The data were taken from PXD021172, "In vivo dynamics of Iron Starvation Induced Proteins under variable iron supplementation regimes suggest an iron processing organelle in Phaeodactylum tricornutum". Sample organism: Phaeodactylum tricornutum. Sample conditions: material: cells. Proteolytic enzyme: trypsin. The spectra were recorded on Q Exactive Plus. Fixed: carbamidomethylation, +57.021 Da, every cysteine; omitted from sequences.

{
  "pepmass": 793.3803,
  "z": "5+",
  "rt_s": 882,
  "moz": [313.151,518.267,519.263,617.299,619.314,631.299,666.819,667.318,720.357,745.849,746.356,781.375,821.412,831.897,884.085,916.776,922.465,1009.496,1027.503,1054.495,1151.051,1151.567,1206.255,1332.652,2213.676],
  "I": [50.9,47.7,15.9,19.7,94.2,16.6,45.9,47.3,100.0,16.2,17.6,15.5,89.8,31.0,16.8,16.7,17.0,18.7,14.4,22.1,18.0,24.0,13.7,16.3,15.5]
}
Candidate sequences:
- TASAPTTVSHGTAQSGHAPPPPSHTTTSSTTSTTTTNTQR | toss-up, 60%
Peak annotations:
mz,ion
313.151,b4-H2O
518.267,y4
619.314,y5
720.357,y6
821.412,y7
831.897,b18++
922.465,y8
1009.496,y9
1151.051,y22++